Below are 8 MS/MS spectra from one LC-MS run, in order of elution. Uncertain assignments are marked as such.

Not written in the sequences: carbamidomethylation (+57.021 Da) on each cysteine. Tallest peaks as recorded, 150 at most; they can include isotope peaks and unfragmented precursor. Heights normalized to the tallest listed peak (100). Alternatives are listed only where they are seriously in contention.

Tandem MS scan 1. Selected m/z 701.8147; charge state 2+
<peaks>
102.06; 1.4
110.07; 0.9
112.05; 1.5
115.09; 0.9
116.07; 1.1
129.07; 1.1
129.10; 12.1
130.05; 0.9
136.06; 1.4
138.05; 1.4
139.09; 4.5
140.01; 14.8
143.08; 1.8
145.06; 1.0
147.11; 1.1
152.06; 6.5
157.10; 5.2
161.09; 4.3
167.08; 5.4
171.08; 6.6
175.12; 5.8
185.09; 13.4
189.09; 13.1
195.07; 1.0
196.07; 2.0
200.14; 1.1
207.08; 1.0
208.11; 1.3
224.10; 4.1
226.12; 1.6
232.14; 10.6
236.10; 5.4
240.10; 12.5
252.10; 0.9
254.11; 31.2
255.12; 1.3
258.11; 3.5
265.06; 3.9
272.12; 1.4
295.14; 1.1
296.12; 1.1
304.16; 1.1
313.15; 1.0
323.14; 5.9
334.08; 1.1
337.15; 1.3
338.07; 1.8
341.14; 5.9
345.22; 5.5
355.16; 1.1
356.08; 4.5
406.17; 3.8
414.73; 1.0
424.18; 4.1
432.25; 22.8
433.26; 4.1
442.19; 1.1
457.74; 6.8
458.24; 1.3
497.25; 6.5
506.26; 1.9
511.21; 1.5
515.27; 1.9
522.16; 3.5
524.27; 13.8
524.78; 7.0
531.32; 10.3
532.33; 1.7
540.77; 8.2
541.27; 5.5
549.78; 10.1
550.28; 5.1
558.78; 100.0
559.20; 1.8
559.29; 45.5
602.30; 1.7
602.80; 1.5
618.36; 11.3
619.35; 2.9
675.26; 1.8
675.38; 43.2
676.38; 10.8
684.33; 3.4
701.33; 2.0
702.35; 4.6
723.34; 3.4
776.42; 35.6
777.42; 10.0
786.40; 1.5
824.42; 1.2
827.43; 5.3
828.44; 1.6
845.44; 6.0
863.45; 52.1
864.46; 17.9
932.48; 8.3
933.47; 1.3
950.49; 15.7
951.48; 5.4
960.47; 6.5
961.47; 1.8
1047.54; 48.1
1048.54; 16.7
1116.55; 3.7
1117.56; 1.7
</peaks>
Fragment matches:
internal GS: 145.06
internal PS-CO: 157.10
a2: 161.09
internal PS-H2O: 167.08
b2-H2O: 171.08
y1: 175.12
internal PS: 185.09
b2: 189.09
y2: 232.14
internal PSS-H2O: 254.11
internal PSS-H2O+i: 255.12
b3-H3PO4: 258.11
internal S[+79.9663]P: 265.06
internal PSS: 272.12
b3-H2O: 338.07
y3: 345.22
b4-H3PO4: 355.16
b3: 356.08
y4: 432.25
y4+i: 433.26
b5-H3PO4: 442.19
y11-H2O(2+): 515.27
b5-H2O: 522.16
y11(2+): 524.27
y11(2+)+i: 524.78
y5: 531.32
y5+i: 532.33
y12-H3PO4(2+): 558.78
y12-H3PO4(2+)+i: 559.29
y13-H3PO4(2+): 602.30
y13-H3PO4(2+)+i: 602.80
y6: 618.36
y6+i: 619.35
y7: 675.38
y7+i: 676.38
y8: 776.42
y8+i: 777.42
y9-H2O: 845.44
y9: 863.45
y9+i: 864.46
y10-H2O: 932.48
y10: 950.49
y11: 1047.54
y11+i: 1048.54
y12-H3PO4: 1116.55
y12-H3PO4+i: 1117.56
Leading candidate: TSS[+79.9663]PSSTGSVSLGR
Match confidence: 0.99
Calculated mass: 1401.6137 Da
Neutral mass: 1401.615 Da
Order taken from the database: T1-S2

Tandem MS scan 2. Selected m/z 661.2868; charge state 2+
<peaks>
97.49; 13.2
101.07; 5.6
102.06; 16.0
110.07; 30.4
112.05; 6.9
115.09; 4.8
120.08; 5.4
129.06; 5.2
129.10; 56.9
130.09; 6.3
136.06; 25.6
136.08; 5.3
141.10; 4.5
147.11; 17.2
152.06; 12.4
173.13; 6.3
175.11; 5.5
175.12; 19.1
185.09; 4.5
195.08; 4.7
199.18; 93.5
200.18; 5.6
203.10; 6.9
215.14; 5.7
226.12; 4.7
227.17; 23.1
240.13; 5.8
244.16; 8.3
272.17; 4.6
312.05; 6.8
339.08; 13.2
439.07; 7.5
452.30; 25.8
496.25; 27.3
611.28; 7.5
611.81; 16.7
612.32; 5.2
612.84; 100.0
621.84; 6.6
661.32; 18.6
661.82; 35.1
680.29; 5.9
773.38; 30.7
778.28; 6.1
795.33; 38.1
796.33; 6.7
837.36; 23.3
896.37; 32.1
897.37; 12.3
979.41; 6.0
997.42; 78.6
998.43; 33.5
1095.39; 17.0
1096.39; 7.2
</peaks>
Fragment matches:
imm. Y: 136.08
internal TT-CO: 175.11
y1: 175.12
internal TT-H2O: 185.09
a2: 199.18
a2+i: 200.18
internal TT: 203.10
internal IT: 215.14
b2: 227.17
y4: 496.25
y5: 611.28
y6-H3PO4: 680.29
y6: 778.28
y7-H3PO4: 795.33
y7-H3PO4+i: 796.33
y8-H3PO4: 896.37
y8-H3PO4+i: 897.37
y9-H3PO4: 997.42
y9-H3PO4+i: 998.43
y9: 1095.39
y9+i: 1096.39
Leading candidate: LITTDS[+79.9663]DGTYR
Match confidence: 0.99
Calculated mass: 1320.5599 Da
Neutral mass: 1320.559 Da
Order taken from the database: T3-D5, G8-Y10

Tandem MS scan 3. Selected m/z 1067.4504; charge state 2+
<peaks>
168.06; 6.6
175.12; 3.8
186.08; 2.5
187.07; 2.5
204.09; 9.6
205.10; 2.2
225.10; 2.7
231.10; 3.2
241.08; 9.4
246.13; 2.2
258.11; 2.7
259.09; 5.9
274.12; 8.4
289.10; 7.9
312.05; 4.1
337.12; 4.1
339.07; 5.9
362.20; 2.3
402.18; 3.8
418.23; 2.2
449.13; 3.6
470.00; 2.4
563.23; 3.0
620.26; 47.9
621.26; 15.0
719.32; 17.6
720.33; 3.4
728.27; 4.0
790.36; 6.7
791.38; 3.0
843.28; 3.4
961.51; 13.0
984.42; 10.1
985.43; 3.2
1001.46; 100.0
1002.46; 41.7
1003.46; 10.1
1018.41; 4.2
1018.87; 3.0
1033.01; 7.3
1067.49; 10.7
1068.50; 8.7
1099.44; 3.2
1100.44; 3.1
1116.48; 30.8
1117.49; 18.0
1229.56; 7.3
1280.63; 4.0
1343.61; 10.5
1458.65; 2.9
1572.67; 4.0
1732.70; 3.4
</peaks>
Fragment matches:
y1: 175.12
a2: 246.13
b2: 274.12
internal CQ: 289.10
b3: 402.18
internal CQC: 449.13
y4: 563.23
y5: 620.26
y5+i: 621.26
y6: 719.32
y6+i: 720.33
y7: 790.36
y9-NH3: 984.42
y9-NH3+i: 985.43
y9: 1001.46
y9+i: 1002.46
y9+2i: 1003.46
b8: 1018.41
y10-NH3: 1099.44
y10-NH3+i: 1100.44
y10: 1116.48
y10+i: 1117.49
y11: 1229.56
y12: 1343.61
y13: 1458.65
y14: 1572.67
y15: 1732.70
Leading candidate: LCQCNDNIDPNAVGNCNR
Match confidence: 0.99
Calculated mass: 2132.8786 Da
Neutral mass: 2132.886 Da
Order taken from the database: L1-C2, P10-N11, N15-N17

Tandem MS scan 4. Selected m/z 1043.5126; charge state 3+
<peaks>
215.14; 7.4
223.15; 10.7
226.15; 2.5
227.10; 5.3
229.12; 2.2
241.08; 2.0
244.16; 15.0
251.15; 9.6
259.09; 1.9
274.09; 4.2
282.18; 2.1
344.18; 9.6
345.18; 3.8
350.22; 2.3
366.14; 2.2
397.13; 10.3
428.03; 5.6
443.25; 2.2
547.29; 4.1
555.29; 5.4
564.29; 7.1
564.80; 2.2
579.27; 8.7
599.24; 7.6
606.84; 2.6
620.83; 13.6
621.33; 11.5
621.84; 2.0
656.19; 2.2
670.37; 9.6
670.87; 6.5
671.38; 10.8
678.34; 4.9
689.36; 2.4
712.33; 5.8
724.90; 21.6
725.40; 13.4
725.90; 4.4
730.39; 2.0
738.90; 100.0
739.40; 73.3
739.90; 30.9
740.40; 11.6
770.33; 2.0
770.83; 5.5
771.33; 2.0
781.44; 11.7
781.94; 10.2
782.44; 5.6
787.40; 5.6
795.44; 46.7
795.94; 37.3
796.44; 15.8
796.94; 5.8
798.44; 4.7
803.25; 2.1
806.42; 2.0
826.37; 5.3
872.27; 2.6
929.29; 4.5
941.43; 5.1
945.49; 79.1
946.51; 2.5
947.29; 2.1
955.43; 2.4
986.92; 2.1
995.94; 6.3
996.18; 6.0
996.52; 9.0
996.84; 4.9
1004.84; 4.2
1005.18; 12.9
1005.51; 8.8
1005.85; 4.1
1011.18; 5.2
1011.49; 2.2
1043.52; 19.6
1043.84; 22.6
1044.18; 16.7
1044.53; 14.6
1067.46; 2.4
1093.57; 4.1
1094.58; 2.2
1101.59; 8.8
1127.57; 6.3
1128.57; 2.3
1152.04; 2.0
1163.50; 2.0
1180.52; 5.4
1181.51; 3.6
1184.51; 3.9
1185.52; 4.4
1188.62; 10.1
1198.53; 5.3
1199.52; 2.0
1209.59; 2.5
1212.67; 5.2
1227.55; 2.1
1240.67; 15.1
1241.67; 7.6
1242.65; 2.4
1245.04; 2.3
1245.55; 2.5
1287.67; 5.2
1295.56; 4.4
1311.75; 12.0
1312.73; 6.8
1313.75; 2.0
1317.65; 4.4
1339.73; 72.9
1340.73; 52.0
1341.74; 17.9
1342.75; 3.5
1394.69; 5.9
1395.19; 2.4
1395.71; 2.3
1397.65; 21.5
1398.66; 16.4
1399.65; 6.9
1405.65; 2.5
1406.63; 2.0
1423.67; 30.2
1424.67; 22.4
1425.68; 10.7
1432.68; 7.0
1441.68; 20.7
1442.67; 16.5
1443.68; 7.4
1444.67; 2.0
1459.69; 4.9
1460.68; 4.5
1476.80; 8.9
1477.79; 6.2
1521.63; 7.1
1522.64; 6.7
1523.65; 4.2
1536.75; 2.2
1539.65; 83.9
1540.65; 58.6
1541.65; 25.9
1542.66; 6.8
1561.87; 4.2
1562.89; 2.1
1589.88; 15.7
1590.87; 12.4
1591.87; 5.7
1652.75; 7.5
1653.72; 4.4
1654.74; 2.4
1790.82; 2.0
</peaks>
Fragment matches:
internal HI-CO: 223.15
y2-H2O: 226.15
internal PE: 227.10
internal EE-H2O: 241.08
y2: 244.16
internal HI: 251.15
internal EE: 259.09
b3-H2O: 282.18
internal LVH: 350.22
b11-H2O(2+): 555.29
b11(2+): 564.29
b11(2+)+i: 564.80
y5: 599.24
b12(2+): 620.83
b12(2+)+i: 621.33
b12(2+)+2i: 621.84
b13(2+): 670.37
b13(2+)+i: 670.87
b6: 671.38
y6: 712.33
b14-NH3(2+): 730.39
b14(2+): 738.90
b14(2+)+i: 739.40
b14(2+)+2i: 739.90
b14(2+)+3i: 740.40
y13(2+): 770.33
b15(2+): 795.44
b15(2+)+i: 795.94
b15(2+)+2i: 796.44
b15(2+)+3i: 796.94
y7: 826.37
y8: 955.43
precursor(3+): 1043.52
b11: 1127.57
b11+i: 1128.57
y10: 1184.51
y10+i: 1185.52
a12: 1212.67
b12: 1240.67
b12+i: 1241.67
y11-H2O: 1295.56
b13: 1339.73
b13+i: 1340.73
b13+2i: 1341.74
b13+3i: 1342.75
y25-NH3(2+): 1406.63
y13-H3PO4: 1441.68
y13-H3PO4+i: 1442.67
y13-H3PO4+2i: 1443.68
y13-H3PO4+3i: 1444.67
b14: 1476.80
b14+i: 1477.79
y13-H2O: 1521.63
y13-H2O+i: 1522.64
y13-H2O+2i: 1523.65
y13: 1539.65
y13+i: 1540.65
y13+2i: 1541.65
y13+3i: 1542.66
a15: 1561.87
b15: 1589.88
b15+i: 1590.87
b15+2i: 1591.87
y14: 1652.75
Leading candidate: VSIQSRPGSSQLVHIPEETQENISTS[+79.9663]PK
Match confidence: 0.75
Not ruled out: VSIQSRPGSSQLVHIPEETQENIS[+79.9663]TSPK, probability 0.10
The doubt is over which residue is modified.
Neutral mass: 3127.516 Da

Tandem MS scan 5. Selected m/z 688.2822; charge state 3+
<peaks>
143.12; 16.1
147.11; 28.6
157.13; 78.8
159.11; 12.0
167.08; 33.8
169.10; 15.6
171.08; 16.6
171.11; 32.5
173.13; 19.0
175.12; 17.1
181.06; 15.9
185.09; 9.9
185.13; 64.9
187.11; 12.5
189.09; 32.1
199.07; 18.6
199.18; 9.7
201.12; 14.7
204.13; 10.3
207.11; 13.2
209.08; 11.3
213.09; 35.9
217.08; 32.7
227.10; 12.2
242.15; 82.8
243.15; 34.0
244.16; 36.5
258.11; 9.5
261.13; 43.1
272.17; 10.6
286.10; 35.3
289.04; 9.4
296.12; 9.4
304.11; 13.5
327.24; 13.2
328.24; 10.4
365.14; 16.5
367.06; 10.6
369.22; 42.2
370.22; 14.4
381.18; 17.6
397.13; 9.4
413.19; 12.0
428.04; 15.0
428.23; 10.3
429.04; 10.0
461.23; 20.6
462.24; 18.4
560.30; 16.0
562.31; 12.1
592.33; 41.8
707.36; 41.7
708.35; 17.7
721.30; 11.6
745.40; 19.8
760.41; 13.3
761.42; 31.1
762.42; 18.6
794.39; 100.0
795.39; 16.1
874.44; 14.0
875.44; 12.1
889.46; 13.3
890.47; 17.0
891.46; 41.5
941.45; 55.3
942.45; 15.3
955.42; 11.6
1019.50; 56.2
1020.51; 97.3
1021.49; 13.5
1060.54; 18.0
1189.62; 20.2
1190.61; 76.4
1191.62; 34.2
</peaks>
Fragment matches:
y1: 147.11
y3(2+): 159.11
a2: 189.09
b2-H2O: 199.07
b2: 217.08
b3-H3PO4: 286.10
internal DST: 304.11
y6: 592.33
y7: 707.36
y7+i: 708.35
y8: 794.39
y8+i: 795.39
y9: 941.45
Leading candidate: ESS[+79.9663]PLYS[+79.9663]PTFSDSTSAVK
Match confidence: 0.55
Not ruled out: ESSPLY[+79.9663]S[+79.9663]PTFSDSTSAVK, probability 0.20; ESSPLYS[+79.9663]PT[+79.9663]FSDSTSAVK, probability 0.10
The doubt is over which residue is modified.
Neutral mass: 2061.825 Da
Likely interfering peptide: ALGLEESLVQEGK (2+, m/z 686.87): b2 185.13, y2 204.13, b3 242.15, y4 461.23, y5 560.30, y8 889.46

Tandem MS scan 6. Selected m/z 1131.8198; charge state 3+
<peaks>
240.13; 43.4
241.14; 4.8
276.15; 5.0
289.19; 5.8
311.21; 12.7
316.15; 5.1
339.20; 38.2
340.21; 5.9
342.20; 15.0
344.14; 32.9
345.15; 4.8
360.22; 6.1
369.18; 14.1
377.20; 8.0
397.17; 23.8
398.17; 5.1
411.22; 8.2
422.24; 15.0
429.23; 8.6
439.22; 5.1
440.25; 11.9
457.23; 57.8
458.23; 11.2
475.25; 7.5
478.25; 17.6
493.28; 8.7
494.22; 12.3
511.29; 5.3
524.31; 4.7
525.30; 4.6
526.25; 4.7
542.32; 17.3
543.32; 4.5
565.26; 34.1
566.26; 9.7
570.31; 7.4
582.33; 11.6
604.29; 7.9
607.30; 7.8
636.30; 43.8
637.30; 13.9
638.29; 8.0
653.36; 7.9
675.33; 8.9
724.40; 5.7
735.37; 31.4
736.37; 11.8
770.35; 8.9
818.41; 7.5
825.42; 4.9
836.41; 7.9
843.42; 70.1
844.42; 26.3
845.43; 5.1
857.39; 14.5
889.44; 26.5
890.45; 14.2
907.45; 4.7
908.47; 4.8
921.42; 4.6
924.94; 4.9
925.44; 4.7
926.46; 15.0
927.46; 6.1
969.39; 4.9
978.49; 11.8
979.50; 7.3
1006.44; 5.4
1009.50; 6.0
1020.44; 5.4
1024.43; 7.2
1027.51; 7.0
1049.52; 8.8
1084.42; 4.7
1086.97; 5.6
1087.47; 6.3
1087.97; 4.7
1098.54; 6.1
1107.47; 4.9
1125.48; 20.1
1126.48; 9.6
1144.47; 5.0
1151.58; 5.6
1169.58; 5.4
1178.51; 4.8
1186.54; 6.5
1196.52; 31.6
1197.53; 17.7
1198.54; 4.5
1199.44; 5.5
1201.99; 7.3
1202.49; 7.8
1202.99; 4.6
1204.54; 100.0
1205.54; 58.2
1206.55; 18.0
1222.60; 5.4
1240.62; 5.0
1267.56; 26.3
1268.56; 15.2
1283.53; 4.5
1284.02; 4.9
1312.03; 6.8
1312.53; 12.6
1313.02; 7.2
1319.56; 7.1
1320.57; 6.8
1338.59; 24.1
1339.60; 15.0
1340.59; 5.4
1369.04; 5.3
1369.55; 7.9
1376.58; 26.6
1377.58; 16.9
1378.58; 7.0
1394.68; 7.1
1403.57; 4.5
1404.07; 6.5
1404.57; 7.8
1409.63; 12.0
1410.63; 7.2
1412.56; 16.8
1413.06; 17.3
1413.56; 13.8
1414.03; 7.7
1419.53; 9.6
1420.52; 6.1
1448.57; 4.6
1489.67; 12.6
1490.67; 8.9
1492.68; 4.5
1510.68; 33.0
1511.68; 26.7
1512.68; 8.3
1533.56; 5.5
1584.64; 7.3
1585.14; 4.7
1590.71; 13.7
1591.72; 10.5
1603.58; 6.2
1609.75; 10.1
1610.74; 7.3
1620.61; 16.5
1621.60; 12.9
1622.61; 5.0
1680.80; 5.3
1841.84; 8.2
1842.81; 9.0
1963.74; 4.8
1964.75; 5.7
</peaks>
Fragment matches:
y2: 276.15
internal DIS: 316.15
b3: 342.20
internal LDD: 344.14
internal LDD+i: 345.15
y3: 377.20
a4: 429.23
b4-H2O: 439.22
b4: 457.23
b4+i: 458.23
y4: 478.25
a5: 542.32
a5+i: 543.32
b5: 570.31
y5: 607.30
y6: 770.35
y7: 857.39
y17(2+): 921.42
y8: 1020.44
y20(2+): 1086.97
y20(2+)+i: 1087.47
y20(2+)+2i: 1087.97
y9: 1107.47
y21(2+): 1144.47
b23-H2O(2+): 1178.51
y10-H2O: 1186.54
y22(2+): 1201.99
y22(2+)+i: 1202.49
y22(2+)+2i: 1202.99
y10: 1204.54
y10+i: 1205.54
y10+2i: 1206.55
y23(2+): 1283.53
y24(2+): 1312.03
y24(2+)+i: 1312.53
y24(2+)+2i: 1313.02
y11: 1319.56
y11+i: 1320.57
y25(2+): 1369.04
y25(2+)+i: 1369.55
y12: 1376.58
y12+i: 1377.58
y12+2i: 1378.58
y26-H2O(2+): 1403.57
y26-H2O(2+)+i: 1404.07
y26-H2O(2+)+2i: 1404.57
y26(2+): 1412.56
y26(2+)+i: 1413.06
y26(2+)+2i: 1413.56
y13: 1489.67
y13+i: 1490.67
y14: 1590.71
y14+i: 1591.72
y17: 1841.84
Leading candidate: LLDDISNGYDDSEDGGHTLGDPSYSYETTEK
Match confidence: 0.99
Calculated mass: 3392.4328 Da
Neutral mass: 3392.438 Da
Order taken from the database: L1-D3, S12-D14, G15-H17, E30-K31

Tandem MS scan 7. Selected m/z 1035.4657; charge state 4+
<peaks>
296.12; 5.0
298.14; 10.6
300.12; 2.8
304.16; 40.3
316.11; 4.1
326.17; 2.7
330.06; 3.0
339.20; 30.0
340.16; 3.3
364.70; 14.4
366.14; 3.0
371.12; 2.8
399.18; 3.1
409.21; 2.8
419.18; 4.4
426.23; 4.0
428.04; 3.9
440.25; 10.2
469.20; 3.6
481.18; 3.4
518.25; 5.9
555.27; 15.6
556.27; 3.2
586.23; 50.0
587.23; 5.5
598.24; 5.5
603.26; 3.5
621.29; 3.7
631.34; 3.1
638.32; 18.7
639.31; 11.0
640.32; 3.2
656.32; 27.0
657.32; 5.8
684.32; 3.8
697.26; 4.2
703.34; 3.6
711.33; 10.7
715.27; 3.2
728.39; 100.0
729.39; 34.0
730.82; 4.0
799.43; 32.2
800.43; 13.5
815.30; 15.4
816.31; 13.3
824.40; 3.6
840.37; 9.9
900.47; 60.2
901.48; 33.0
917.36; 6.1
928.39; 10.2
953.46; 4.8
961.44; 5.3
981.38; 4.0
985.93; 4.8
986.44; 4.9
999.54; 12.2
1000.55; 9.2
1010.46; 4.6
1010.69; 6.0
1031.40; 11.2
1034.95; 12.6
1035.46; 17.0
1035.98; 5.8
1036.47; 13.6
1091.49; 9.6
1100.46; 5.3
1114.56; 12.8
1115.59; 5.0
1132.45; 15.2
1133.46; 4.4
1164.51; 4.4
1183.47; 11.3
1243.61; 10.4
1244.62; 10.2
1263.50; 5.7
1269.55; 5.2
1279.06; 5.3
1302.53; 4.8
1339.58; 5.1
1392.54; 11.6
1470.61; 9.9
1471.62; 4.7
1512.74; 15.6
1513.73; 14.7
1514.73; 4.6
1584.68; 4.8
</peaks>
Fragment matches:
b3-H2O: 296.12
internal PAE: 298.14
y2: 304.16
internal AED: 316.11
internal PLQ: 339.20
y6(2+): 364.70
internal TPAE: 399.18
b4-H2O: 409.21
y3: 419.18
internal SPLQ: 426.23
internal PLQT: 440.25
y4: 518.25
b5: 555.27
b5+i: 556.27
y5: 631.34
b6-H2O: 638.32
b6: 656.32
b6+i: 657.32
y6: 728.39
y6+i: 729.39
y7: 799.43
y7+i: 800.43
y8: 900.47
y8+i: 901.48
b9: 953.46
y9: 999.54
y9+i: 1000.55
precursor(4+): 1035.46
y20(2+): 1091.49
y10: 1114.56
y11: 1243.61
y11+i: 1244.62
y24-H2O(2+): 1269.55
b14: 1470.61
b14+i: 1471.62
y14: 1512.74
y14+i: 1513.73
y14+2i: 1514.73
y30-H2O(2+): 1584.68
Leading candidate: ESPLQTPAEDGSEELGSETSDAKST[+79.9663]PTAEDVTAPLVDER
Match confidence: 0.40
Not ruled out: ESPLQTPAEDGSEELGSETSDAKS[+79.9663]TPTAEDVTAPLVDER, probability 0.25; ESPLQTPAEDGSEELGSETS[+79.9663]DAKSTPTAEDVTAPLVDER, probability 0.20
The doubt is over which residue is modified.
Neutral mass: 4137.834 Da

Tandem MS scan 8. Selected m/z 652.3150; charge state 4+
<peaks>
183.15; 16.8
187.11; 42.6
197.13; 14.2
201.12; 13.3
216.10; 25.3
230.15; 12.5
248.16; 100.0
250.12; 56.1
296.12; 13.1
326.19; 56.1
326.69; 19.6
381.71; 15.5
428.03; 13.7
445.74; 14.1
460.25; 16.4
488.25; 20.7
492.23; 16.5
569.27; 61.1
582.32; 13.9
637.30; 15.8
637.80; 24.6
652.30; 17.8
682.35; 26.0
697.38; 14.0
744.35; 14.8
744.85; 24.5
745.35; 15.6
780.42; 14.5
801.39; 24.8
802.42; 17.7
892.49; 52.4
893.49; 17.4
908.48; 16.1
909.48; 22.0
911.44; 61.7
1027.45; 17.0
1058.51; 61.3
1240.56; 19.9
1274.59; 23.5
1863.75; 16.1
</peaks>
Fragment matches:
y2-H2O: 230.15
y2: 248.16
y4: 492.23
b6-H3PO4: 582.32
y11(2+): 637.30
y11(2+)+i: 637.80
y13(2+): 744.35
y13(2+)+i: 744.85
y13(2+)+2i: 745.35
b8-H3PO4: 780.42
b9-H3PO4: 908.48
y8: 911.44
y9: 1058.51
Leading candidate: KLGDVS[+79.9663]PTQIDVSQFGSFKEDTK
Match confidence: 0.85
Calculated mass: 2605.2313 Da
Neutral mass: 2605.231 Da
Order taken from the database: K1-I10, D11-V12, S13-Q14, G16-K19, E20-D21, T22-K23

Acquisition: Species listed for the study: Macaca mulatta and Rattus norvegicus. The sample: material: dorsolateral prefrontal cortex; time: 7 years of age; age group: young; extract: heat-stable fraction, TiO2 phosphopeptide enrichment. Peptides were generated by digestion with trypsin. For these measurements the instrument was Q Exactive.